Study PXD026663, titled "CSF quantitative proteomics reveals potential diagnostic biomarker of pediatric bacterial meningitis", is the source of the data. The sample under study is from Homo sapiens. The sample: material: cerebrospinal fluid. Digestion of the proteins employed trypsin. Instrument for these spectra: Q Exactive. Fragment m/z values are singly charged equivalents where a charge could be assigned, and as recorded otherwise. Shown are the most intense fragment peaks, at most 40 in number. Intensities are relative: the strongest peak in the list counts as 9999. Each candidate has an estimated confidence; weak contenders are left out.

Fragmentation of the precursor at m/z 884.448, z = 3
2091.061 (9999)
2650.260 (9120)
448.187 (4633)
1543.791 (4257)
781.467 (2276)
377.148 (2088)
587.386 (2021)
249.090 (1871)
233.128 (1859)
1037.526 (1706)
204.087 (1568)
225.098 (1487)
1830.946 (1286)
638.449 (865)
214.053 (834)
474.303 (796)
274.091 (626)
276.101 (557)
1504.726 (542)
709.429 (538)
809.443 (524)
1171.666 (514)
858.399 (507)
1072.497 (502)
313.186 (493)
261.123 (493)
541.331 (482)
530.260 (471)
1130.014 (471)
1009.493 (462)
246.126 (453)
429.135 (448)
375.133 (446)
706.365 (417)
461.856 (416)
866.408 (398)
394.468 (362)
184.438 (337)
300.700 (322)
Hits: {"TM(+15.99)QALPYSTVGNSNNYLH(+57.02)LSVLR": "low, 40%", "anything else": "low, 60%"}
Neutral mass: 2650.322 Da
Ion assignments:
m/z 233.128: PY-CO internal
m/z 249.090: b2
m/z 261.123: PY internal
m/z 276.101: M(+15.99)Q internal
m/z 313.186: QAL internal
m/z 377.148: b3
m/z 448.187: b4
m/z 474.303: y4
m/z 587.386: y5
m/z 781.467: y6
m/z 1037.526: y18-NH3^2
m/z 1171.666: y9
m/z 1543.791: y13
m/z 1830.946: y16
m/z 2091.061: y18